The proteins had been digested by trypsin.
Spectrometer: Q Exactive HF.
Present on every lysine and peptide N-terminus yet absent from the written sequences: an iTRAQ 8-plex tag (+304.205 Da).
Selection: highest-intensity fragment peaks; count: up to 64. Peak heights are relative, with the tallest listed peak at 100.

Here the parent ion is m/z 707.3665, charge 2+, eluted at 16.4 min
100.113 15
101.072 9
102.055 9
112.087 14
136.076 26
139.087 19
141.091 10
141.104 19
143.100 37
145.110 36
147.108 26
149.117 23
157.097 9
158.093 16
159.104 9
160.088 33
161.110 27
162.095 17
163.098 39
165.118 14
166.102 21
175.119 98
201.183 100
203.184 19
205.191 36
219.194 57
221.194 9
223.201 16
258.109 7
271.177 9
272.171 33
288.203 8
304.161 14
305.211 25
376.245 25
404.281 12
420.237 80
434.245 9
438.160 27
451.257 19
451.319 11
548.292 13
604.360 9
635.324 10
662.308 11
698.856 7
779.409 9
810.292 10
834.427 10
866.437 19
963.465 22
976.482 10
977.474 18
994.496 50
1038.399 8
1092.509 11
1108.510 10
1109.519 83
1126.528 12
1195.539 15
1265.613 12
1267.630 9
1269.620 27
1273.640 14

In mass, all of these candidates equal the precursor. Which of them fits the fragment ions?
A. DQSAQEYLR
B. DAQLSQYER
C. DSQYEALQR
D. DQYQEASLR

A, DQSAQEYLR. Matched fragment ions of the b and y series: 11 for A, 4 for B, 5 for C and 7 for D.

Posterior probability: 99%
Peaks accounted for:
y1 175.119
b7-NH3 1109.519
b1 420.237
y8 994.496
Imm-Y 136.076
cleaved tag 305.211
b6 963.465
y7 866.437
y8-NH3 977.474
y1-NH3 158.093
Imm-R-NH3 112.087
b2 548.292
b7 1126.528
b7-H2O 1108.510
y8-H2O 976.482
b3 635.324
b5 834.427
y2-NH3 271.177
y6 779.409
y3-NH3 434.245
Imm-Q 101.072
Imm-E 102.055
y2 288.203
precursor-NH3(2+) 698.856